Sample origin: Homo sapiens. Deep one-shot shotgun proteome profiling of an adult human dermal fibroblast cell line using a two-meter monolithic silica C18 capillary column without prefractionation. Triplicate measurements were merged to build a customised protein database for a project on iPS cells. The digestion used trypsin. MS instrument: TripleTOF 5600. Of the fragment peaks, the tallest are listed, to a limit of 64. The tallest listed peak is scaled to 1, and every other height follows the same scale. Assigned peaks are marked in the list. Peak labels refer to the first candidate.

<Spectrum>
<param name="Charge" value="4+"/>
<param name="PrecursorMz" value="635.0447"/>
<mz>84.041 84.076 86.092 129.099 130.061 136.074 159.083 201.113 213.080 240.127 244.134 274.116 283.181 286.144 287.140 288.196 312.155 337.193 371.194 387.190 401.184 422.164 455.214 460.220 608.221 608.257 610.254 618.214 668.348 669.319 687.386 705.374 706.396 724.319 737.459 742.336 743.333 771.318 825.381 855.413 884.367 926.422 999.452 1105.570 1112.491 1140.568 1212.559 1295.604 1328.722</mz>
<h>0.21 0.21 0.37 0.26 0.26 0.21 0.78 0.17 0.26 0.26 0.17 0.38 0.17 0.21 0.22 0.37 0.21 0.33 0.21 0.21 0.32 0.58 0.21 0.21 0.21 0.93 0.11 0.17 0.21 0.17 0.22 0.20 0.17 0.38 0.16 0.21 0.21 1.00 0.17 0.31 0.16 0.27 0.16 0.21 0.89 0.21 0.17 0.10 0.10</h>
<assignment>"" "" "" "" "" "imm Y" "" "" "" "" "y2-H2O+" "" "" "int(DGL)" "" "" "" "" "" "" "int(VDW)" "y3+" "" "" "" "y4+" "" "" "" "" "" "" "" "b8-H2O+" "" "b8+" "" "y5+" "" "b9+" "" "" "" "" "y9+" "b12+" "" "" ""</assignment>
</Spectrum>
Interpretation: TGLSNPDGLAVDWVGGNLYWC(+57.02)DK (90%)
Modifications: carbamidomethylation on C21
Formula: C113H165N29O36S
Error: -7.7 ppm
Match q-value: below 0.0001
Organism: Homo sapiens
Observed mass: 2536.150 Da
Residues the ladder does not order: T1-G8, A10-D12, W13-V14, G15-L18, C21-K23